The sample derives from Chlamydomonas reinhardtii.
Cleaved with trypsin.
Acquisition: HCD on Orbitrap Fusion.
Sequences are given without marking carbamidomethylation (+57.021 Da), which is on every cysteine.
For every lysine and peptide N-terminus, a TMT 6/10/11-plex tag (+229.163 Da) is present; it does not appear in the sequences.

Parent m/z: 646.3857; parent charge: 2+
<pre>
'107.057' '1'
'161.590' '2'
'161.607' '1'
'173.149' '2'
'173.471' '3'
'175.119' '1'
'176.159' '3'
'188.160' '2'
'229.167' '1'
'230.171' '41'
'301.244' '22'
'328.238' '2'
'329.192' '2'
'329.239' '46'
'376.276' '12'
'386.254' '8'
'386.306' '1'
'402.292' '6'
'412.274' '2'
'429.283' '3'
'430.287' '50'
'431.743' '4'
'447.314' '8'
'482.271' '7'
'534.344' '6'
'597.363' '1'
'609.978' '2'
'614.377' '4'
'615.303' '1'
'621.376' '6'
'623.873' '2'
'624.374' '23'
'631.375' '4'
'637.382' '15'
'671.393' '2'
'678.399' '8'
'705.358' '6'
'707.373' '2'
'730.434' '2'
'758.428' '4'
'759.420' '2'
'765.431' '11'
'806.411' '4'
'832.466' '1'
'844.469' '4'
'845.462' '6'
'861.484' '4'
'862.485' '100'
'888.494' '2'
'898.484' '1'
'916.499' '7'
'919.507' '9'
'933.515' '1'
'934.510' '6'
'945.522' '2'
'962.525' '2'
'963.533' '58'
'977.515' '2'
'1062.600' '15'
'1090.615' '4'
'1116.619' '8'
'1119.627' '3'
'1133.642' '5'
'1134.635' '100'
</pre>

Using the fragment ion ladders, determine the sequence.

The precursor is at m/z 646.3857, its charge is 2+, and its neutral mass is 1290.757 Da.

y series, read from the C-terminus, starting from water plus a proton (19.018):
y1 376.276: +357.258 = K(+229.16)
y2 447.314: +71.038 = A
y3 534.344: +87.030 = S
y4 621.376: +87.032 = S
y5 678.399: +57.023 = G
y6 765.431: +87.032 = S
y7 862.485: +97.054 = P
y8 963.533: +101.048 = T
Step from the final y ion to the whole peptide (MH+): 328.23 = V with the terminal +229.16

b series read N-terminus first; origin at a proton (1.007):
b1 329.239: +328.232 = V with the terminal +229.16
b2 430.287: +101.048 = T
b4 614.377: +184.090 = tentatively P + S, order unknown
b5 671.393: +57.016 = G
b6 758.428: +87.035 = S
b7 845.462: +87.034 = S
b8 916.499: +71.037 = A
Step from the final b ion to the whole peptide (MH+ - H2O): 357.25 = K(+229.16)

The matched peptide is VTPSGSSAK, calculated mass 1290.755 Da.

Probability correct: 99%
What each peak is:
- 230.171: whole tag
- 301.244: a1
- 329.239: b1
- 376.276: y1
- 402.292: a2
- 412.274: b2-H2O
- 430.287: b2
- 431.743: y7++
- 447.314: y2
- 482.271: y8++
- 534.344: y3
- 614.377: b4
- 621.376: y4
- 637.382: parent-H2O++
- 671.393: b5
- 678.399: y5
- 730.434: a6
- 758.428: b6
- 765.431: y6
- 844.469: y7-H2O
- 845.462: b7
- 862.485: y7
- 888.494: a8
- 898.484: b8-H2O
- 916.499: b8
- 945.522: y8-H2O
- 963.533: y8